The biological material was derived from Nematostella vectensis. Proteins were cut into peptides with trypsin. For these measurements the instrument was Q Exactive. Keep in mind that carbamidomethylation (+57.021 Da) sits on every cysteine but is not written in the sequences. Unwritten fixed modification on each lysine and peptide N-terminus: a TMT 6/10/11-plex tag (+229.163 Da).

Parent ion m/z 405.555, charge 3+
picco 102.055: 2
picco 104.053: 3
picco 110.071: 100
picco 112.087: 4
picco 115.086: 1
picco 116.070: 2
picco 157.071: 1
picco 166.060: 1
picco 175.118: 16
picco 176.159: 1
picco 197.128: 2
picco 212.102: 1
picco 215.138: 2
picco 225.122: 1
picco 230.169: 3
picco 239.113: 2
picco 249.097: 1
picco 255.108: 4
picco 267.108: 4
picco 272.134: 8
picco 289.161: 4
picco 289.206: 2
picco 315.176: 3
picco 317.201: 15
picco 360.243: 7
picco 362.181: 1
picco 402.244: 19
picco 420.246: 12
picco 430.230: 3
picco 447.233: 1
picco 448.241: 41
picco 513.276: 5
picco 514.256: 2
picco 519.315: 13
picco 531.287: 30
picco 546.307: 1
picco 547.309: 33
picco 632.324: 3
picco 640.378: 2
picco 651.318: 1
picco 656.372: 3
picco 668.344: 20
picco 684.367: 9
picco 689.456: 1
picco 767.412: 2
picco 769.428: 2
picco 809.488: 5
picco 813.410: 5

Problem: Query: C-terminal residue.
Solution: Residue: arginine (R).

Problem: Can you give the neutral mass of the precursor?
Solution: 1213.643 Da, where the mass equals 3 times (m/z − 1.00728).

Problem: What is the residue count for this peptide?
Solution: 8 residues in total.

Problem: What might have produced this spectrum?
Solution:
* SMVHELNR | almost certain

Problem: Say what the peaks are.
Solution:
| m/z | ion |
|---|---|
| 102.055 | E immonium |
| 104.053 | M immonium |
| 110.071 | H immonium |
| 112.087 | R-17 immonium |
| 175.118 | y1 |
| 230.169 | intact tag |
| 239.113 | HE-28 internal |
| 249.097 | HE-18 internal |
| 267.108 | HE internal |
| 272.134 | y2-17 |
| 289.161 | y2 |
| 289.206 | a1 |
| 317.201 | b1 |
| 402.244 | y3 |
| 420.246 | a2 |
| 430.230 | b2-18 |
| 448.241 | b2 |
| 513.276 | y4-18 |
| 514.256 | y4-17 |
| 519.315 | a3 |
| 531.287 | y4 |
| 547.309 | b3 |
| 651.318 | y5-17 |
| 656.372 | a4 |
| 668.344 | y5 |
| 684.367 | b4 |
| 767.412 | y6 |
| 813.410 | b5 |

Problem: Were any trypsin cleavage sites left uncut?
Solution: No missed sites.

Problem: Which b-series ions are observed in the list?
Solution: b1, b2, b3, b4 and b5.

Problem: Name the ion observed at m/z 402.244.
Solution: At m/z 402.244: y3, corresponding to the last 3 residues (LNR), charge 1+.

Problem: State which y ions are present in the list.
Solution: y1, y2, y3, y4, y5 and y6.